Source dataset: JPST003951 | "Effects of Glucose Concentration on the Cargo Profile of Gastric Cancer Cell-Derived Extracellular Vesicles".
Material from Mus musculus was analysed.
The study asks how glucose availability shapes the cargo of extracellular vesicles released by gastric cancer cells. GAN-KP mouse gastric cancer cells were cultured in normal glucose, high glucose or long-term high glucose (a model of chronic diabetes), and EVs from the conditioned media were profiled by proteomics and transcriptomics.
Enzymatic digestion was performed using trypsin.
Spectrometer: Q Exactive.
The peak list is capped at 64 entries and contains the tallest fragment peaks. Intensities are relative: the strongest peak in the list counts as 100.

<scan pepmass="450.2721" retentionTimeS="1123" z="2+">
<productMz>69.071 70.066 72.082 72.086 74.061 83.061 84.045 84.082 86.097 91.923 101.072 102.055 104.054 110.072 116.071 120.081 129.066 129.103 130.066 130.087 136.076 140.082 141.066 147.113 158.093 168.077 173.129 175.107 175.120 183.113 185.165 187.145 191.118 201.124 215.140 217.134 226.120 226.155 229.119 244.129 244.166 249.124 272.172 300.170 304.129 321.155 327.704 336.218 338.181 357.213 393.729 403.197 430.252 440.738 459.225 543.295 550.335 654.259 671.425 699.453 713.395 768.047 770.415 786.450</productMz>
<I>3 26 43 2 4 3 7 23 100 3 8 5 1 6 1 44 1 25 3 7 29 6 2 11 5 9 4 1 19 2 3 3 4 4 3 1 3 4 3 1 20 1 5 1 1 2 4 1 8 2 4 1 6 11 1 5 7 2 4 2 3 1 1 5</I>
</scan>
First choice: IDKIWPK
Estimated probability: 0.65
Next best: LDKIWPK - 0.30
The sequence fits with Ile and with Leu.
Measured neutral mass: 898.530 Da
Peaks accounted for, taking the likeliest candidate:
* 70.066 = imm. P
* 84.082 = imm. K-NH3
* 86.097 = imm. L/I
* 129.103 = y1-H2O+
* 130.087 = y1-NH3+
* 147.113 = y1+
* 201.124 = a2+
* 226.155 = y2-H2O+
* 229.119 = b2+
* 244.166 = y2+
* 272.172 = y4++
* 327.704 = y5-NH3++
* 336.218 = y5++
* 357.213 = b3+
* 393.729 = y6++
* 543.295 = int DKIW
* 671.425 = y5+
* 786.450 = y6+